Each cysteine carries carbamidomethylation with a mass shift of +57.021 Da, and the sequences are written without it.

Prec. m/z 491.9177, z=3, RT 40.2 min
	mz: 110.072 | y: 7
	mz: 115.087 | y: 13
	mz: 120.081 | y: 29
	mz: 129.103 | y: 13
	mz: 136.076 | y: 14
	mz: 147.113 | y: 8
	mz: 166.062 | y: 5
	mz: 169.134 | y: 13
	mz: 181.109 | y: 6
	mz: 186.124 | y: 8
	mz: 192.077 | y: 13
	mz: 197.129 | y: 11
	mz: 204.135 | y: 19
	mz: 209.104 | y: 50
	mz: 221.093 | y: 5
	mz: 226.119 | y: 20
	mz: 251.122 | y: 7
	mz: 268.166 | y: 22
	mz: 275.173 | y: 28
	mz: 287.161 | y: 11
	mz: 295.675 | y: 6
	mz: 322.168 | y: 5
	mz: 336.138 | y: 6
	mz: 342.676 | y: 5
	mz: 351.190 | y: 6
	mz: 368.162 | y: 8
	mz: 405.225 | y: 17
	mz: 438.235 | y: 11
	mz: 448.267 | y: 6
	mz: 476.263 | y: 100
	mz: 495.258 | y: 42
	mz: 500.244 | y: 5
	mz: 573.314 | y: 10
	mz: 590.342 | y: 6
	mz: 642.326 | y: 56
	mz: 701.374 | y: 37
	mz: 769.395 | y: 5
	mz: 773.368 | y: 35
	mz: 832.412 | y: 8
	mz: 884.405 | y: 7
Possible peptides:
- AHPVAPQMFGYAGK [high]
Matched intensity: 90%
Bonds covered: 11 of 13
Neutral mass: 1472.731 Da
Peak assignments:
imm(H) 110.07
imm(F) 120.08
y(1)-H2O 129.10
imm(Y) 136.08
y(1) 147.11
int PV-CO 169.13
a(2) 181.11
y(2)-H2O 186.12
int PV 197.13
y(2) 204.14
b(2) 209.10
int GY 221.09
int PQ 226.12
int PVA 268.17
y(3) 275.17
b(6)^2+ 287.16
int MFG 336.14
b(7)-NH3^2+ 342.68
b(7)^2+ 351.19
int FGY 368.16
b(4) 405.23
y(4) 438.24
a(5) 448.27
b(5) 476.26
y(5) 495.26
b(6) 573.31
y(6) 642.33
b(7) 701.37
y(7) 773.37
b(8) 832.41
y(8)-NH3 884.41

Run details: Sample organism: Homo sapiens. MS/MS fragmentation: HCD.